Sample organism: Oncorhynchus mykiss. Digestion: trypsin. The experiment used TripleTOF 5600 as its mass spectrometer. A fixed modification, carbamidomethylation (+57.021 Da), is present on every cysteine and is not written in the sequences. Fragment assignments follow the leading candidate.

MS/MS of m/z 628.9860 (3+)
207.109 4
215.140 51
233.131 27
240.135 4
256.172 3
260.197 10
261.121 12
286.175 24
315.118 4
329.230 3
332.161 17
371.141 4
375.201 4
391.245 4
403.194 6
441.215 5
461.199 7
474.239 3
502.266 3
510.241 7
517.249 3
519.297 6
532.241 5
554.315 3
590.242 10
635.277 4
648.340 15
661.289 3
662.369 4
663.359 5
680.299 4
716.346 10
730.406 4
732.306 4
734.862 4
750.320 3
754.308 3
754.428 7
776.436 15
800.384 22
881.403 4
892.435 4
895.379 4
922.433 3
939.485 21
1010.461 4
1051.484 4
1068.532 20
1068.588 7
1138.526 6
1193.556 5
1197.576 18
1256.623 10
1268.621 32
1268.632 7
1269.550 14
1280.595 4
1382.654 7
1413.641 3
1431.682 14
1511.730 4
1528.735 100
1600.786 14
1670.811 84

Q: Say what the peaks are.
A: y12 1528.735, y14 1670.811, b2 215.140, y10 1268.621, int. PY-CO 233.131, b3 286.175, y13^2 800.384, y7 939.485, y8 1068.532, y9 1197.576, int. APY 332.161, y5 648.340, y6 776.436, y11 1431.682, int. PY 261.121, int. PYAEE 590.242, y11^2 716.346, y2 260.197, y4 519.297, y3 391.245, y15^2 892.435, y12-NH3 1511.730, int. AAP 240.135, y4-NH3 502.266

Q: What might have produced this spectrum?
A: TLAAPYAEEYKEQMIK
ID confidence: 99%